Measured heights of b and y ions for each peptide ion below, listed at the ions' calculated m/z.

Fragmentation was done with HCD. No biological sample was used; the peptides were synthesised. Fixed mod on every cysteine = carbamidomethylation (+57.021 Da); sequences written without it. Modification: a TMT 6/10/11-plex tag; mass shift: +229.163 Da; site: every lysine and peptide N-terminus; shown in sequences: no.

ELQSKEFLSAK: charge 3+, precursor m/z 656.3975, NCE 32
(587.348,100) b6++, (660.882,74) b7++, (534.345,65) y3+
(804.990,61) y10++, (359.213,43) b1+, (376.276,43) y1+
(684.419,43) y8++, (717.424,43) b8++, (794.497,39) y5+
(472.297,35) b2+, (447.313,30) y2+, (647.429,30) y4+
(748.448,30) y9++, (760.940,30) b9++, (522.826,26) b5++
(600.355,26) b3+, (923.540,22) y6+, (796.458,17) b10++
(640.903,13) y7++

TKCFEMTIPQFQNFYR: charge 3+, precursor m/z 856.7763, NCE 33
(678.856,100) b7++, (1099.532,73) y8+, (735.398,45) b8++
(628.333,42) b6++, (562.812,40) b5++, (550.270,24) y8++
(874.421,13) y6+, (657.336,7) y10++, (727.352,7) y5+
(847.954,7) b10++, (175.119,6) y1+, (1313.664,6) y10+
(498.291,5) b4++, (1002.479,5) y7+, (424.757,4) b3++
(1212.616,4) y9+, (1356.706,4) b7+, (1469.790,4) b8+
(338.182,3) y2+, (599.294,3) y4+, (1124.617,3) b5+
(331.218,2) b1+, (344.742,2) b2++, (485.251,2) y3+
(606.812,2) y9++, (1119.556,2) y15++, (1197.605,2) b15++
(1255.658,2) b6+, (1444.704,2) y11+, (921.488,1) b11++
(1042.539,1) b13++

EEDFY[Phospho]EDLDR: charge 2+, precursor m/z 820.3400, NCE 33
(175.119,100) y1+, (403.230,92) y3+, (603.282,68) b3+
(1237.450,41) b7+, (1037.398,28) y7+, (359.213,25) b1+
(1465.561,22) b9+, (750.351,21) b4+, (488.255,20) b2+
(518.257,16) y4+, (290.146,14) y2+, (993.380,11) b5+
(1122.423,10) b6+, (1152.425,8) y8+, (1350.534,5) b8+
(890.329,4) y6+, (1281.467,4) y9+, (647.299,3) y5+